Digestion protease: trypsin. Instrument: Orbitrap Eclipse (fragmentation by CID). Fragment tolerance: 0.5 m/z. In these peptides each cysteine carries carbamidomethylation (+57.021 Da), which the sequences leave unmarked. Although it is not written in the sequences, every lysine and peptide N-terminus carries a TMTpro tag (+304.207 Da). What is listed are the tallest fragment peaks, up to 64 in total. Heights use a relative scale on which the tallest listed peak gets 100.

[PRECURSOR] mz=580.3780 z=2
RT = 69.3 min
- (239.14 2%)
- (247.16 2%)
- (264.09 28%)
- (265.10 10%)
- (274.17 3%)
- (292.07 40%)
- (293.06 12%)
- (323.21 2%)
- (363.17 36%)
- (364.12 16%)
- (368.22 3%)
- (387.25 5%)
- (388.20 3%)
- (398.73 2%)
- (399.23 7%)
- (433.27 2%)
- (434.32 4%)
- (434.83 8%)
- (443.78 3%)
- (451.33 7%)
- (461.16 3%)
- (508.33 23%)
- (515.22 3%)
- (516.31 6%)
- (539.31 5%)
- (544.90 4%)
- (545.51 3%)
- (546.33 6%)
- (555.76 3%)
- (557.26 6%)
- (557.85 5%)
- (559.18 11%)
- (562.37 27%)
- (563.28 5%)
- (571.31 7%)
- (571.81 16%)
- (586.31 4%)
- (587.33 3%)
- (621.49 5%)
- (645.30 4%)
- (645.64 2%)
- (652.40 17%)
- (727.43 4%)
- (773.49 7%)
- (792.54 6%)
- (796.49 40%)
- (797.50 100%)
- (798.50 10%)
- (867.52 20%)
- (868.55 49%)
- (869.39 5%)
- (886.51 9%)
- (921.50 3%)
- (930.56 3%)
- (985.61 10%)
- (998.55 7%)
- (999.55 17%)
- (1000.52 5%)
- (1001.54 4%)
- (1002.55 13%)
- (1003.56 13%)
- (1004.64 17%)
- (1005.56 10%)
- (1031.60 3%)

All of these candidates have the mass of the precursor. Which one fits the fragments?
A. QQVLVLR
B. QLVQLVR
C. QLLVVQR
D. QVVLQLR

B fits best. Matched fragment ions of the b and y series: 6 for A, 11 for B, 5 for C and 5 for D.

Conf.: secure, 99%
Assignments:
274.17,y2
387.25,y3
515.22,y4
727.43,y6
433.27,b1
546.33,b2
645.30,b3
773.49,b4
886.51,b5
985.61,b6
868.55,b5-18